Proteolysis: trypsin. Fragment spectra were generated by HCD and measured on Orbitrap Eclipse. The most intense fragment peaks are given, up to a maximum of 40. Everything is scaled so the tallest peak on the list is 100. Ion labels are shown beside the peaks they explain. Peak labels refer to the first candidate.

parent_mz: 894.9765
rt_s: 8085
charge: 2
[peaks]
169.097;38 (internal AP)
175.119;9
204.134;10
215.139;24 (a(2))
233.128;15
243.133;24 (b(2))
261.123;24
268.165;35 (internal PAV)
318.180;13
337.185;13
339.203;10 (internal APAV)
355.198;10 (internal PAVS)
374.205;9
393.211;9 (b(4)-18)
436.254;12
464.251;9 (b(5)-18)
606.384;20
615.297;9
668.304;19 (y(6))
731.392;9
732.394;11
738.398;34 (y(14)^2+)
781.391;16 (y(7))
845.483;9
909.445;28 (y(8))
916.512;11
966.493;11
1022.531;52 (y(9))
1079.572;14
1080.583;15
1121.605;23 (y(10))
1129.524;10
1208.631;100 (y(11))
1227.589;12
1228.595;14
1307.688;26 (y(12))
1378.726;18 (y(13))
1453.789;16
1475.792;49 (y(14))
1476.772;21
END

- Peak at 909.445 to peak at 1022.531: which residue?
  The gap amounts to 113.086; the matching residue is leucine or isoleucine (L/I) at residue mass 113.084.

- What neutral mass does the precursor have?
  Applying (m/z − 1.00728) × 2 yields 1787.938 Da.

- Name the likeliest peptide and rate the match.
  ELAPAVSVLQLFCSSPK
Reliability: 0.99

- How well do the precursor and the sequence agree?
  Taking 894.9819 as the calculated m/z, the error equals -6.0 ppm.